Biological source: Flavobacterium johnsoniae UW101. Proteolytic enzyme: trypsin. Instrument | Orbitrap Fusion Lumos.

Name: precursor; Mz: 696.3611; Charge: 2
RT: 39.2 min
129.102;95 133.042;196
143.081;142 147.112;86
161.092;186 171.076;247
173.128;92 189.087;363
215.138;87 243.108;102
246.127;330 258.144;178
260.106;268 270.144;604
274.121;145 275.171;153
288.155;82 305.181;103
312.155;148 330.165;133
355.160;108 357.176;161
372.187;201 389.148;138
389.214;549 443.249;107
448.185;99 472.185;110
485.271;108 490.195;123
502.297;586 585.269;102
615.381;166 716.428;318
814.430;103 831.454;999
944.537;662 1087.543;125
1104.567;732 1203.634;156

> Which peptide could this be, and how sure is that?
1. STVC(cam)IDTILNQK 99%

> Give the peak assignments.
831.454 y7
1104.567 y9
944.537 y8
270.144 b3-H2O
502.297 y4
389.214 y3
189.087 b2
246.127 int. C(cam)I-CO
716.428 y6
260.106 int. VC(cam)
171.076 b2-H2O
372.187 y3-NH3
133.042 immonium C(cam)
161.092 a2
258.144 y2-NH3
615.381 y5
1203.634 y10
275.171 y2
312.155 int. IDT-H2O
274.121 int. C(cam)I
389.148 int. C(cam)ID
330.165 int. IDT
1087.543 y9-NH3
490.195 int. C(cam)IDT
485.271 y4-NH3
443.249 int. IDTI
814.430 y7-NH3
243.108 int. NQ
448.185 b4
129.102 y1-H2O
215.138 int. TI
147.112 y1
288.155 b3

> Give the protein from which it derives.
ATP synthase subunit alpha (atpA, A5FL34), residues 178 to 189.

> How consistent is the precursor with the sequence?
m/z calculated: 696.3636. Resulting error: -3.6 ppm.